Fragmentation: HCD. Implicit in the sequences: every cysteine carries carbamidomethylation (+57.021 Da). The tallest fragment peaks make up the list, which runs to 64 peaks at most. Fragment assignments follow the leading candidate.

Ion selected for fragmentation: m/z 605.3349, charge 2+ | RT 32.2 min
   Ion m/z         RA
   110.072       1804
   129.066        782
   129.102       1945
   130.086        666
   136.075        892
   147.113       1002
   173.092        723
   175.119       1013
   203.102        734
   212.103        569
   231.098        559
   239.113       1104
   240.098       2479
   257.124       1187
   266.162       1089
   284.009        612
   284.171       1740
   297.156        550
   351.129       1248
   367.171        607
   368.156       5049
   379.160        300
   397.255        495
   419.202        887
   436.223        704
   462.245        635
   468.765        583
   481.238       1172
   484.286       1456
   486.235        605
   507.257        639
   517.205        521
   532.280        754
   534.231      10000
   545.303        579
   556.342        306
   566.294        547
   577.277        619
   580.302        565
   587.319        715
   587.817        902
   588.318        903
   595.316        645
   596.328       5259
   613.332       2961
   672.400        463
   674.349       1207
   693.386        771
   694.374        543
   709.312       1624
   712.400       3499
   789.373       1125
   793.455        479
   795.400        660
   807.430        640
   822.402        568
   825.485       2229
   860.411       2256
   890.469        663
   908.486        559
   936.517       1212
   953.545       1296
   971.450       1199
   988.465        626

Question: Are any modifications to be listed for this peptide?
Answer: None to report.

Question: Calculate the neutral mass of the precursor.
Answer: It is 1208.655 Da, since (m/z − 1.00728) × 2 gives that value.

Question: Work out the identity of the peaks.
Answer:
110.072: Imm-H
129.102: y1-H2O
130.086: y1-NH3
147.113: y1
239.113: b2-H2O
240.098: b2-NH3
257.124: b2
266.162: y2-H2O
284.171: y2
367.171: b3-H2O
368.156: b3-NH3
397.255: y3
468.765: y8-NH3 2+
481.238: b4-NH3
484.286: y4
532.280: b9 2+
580.302: b5-NH3
595.316: y5-H2O
596.328: precursor-H2O 2+
613.332: y5
712.400: y6
795.400: b7-H2O
825.485: y7
908.486: b8-H2O
936.517: y8-NH3
953.545: y8

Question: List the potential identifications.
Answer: QQQLVESLHK, probability 0.99

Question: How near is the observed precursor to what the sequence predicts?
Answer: With a calculated m/z of 605.3329, the error comes to +3.2 ppm.